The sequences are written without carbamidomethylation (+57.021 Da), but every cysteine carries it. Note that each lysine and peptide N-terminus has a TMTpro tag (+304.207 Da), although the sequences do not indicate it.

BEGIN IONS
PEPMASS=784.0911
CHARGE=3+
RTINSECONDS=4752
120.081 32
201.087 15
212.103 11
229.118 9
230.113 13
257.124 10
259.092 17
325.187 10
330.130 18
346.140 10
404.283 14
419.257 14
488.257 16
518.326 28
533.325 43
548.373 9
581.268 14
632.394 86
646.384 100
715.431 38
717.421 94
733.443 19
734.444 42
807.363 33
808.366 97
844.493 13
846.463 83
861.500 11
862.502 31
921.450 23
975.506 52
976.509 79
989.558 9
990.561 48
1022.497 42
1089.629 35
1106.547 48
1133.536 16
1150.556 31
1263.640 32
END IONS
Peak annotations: 581.268 y4, 807.363 y6, 404.283 b1, 533.325 b2, 632.394 b3, 733.443 b4, 861.500 b5, 989.558 b6, 715.431 b4-H2O
Possible sequences:
1) VEVTQQVLQTLPEENYR (confidence 0.99)
Elemental formula: C97[13C]7H169N25[15N]2O34
Calculated monoisotopic mass: 2349.2501 Da
Backbone bonds with an ion: 8 of 16
Protein match: Rho GTPase activating protein 1 (Arhgap1, A0A0G2JYR5)
Position in protein: 446-462
Stretches of unproven order: V7-L11, P12-E13, E14-R17

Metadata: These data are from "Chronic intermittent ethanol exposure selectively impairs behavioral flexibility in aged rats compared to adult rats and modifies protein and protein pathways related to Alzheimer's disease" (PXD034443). Species sampled: Rattus norvegicus. Sample details: material: hippocampus; time: aged (70 weeks old at start); tmt mix: ethanol gavage and water gavage rats; fraction: 22. Digested with trypsin. The instrument used was Q Exactive HF.